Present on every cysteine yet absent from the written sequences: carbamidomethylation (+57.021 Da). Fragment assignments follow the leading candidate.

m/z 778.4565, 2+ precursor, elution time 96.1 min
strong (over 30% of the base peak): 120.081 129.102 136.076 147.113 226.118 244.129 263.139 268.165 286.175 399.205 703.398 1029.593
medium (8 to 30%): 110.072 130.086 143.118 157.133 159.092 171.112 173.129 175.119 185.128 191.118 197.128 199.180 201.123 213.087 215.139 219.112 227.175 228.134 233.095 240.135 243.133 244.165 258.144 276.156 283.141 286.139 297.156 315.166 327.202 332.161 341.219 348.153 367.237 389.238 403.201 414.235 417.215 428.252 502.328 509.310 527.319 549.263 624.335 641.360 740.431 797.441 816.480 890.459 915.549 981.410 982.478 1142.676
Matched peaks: 147.113 = y1, 276.156 = y2, 389.238 = y3, 502.328 = y4, 703.398 = y6, 816.480 = y7, 915.549 = y8, 1029.593 = y9, 1142.676 = y10, 171.112 = b2, 286.139 = b3, 414.235 = b4, 527.319 = b5, 641.360 = b6, 740.431 = b7, 129.102 = y1-H2O, 130.086 = y1-NH3, 509.310 = b5-H2O, 624.335 = b6-NH3, 143.118 = a2, 258.144 = a3, 315.166 = internal ADK, 327.202 = internal LNV, 341.219 = internal NLL, 428.252 = internal ADKL
What it could be:
  VADKLNVISNLLEK [0.99]
PTMs: none; Chemical formula: C69H122N18O22; Theoretical neutral mass: 1554.8981 Da; Precursor error: +0.2 ppm; Share of listed intensity explained: 45%; Backbone bonds with an ion: 11 of 13; Observed mass: 1554.898 Da

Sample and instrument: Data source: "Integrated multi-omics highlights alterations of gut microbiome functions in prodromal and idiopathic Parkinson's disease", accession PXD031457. The sample was digested using trypsin. For these measurements the instrument was Q Exactive HF.